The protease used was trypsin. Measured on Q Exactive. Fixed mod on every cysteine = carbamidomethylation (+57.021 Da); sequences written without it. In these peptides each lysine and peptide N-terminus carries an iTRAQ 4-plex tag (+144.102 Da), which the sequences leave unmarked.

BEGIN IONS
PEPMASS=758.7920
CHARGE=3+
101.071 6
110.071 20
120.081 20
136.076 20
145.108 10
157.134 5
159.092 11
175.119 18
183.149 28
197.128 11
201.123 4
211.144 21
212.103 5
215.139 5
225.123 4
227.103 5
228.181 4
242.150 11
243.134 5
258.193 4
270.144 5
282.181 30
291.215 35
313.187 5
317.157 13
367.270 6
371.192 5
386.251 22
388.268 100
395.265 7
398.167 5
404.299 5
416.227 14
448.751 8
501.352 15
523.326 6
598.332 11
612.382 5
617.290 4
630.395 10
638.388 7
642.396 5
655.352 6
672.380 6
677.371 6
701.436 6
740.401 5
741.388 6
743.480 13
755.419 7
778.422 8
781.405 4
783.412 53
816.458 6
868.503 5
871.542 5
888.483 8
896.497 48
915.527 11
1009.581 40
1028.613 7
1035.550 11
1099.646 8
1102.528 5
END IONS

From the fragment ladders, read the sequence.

Precursor record: m/z 758.7920 | charge 3+ | neutral mass 2273.354 Da.

y-ion ladder, read starting at the C-terminus, from H2O plus a proton (19.018):
y1 291.215: +272.197 = K(+144.10)
y2 388.268: +97.053 = P
y3 501.352: +113.084 = L/I
y4 630.395: +129.043 = E
y5 743.480: +113.085 = L/I
y6 871.542: +128.062 = Q
Difference between MH+ and the last y ion: 1402.82 = a gap of unknown composition

We read the b series from the N-terminus, starting from a proton (1.007):
b1 258.193: +257.186 = L/I with the terminal +144.10
b2 386.251: +128.058 = Q
b4 598.332: +212.081 = a gap that may be D + P (this step gives no order)
b5 655.352: +57.020 = G
b6 783.412: +128.060 = Q
b7 896.497: +113.085 = L/I
b8 1009.581: +113.084 = L/I

Between the cleavages of b 1009.581 and y 871.542, by the precursor mass: 394.25 = a gap of unknown composition

Partial sequence: LQ[212.081 Da]GQLL[394.25 Da]QLELPK. L stands for leucine or isoleucine, which have the same mass.

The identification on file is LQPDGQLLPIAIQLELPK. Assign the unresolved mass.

212.081: PD, 212.080 by calculation
394.25: PIAI, 394.258 by calculation
Peptide mass: 2273.360 Da (calculated).

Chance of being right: 99%
Fragment annotation: y(1) 291.22, y(2) 388.27, y(3) 501.35, y(4) 630.40, y(5) 743.48, y(6) 871.54, b(1) 258.19, b(2) 386.25, b(4) 598.33, b(5) 655.35, b(6) 783.41, b(7) 896.50, b(8) 1009.58, y(4)-18 612.38, a(6) 755.42, a(7) 868.50, int LP-28 183.15, int LP 211.14, int LE-28 215.14, int LE-18 225.12, int QL 242.15, int LE 243.13, int PIA 282.18, int AIQ 313.19, int QLE 371.19, int LPIA 395.27, int QPDG 398.17, int PIAIQ 523.33, imm. Q 101.07, cleaved tag 145.11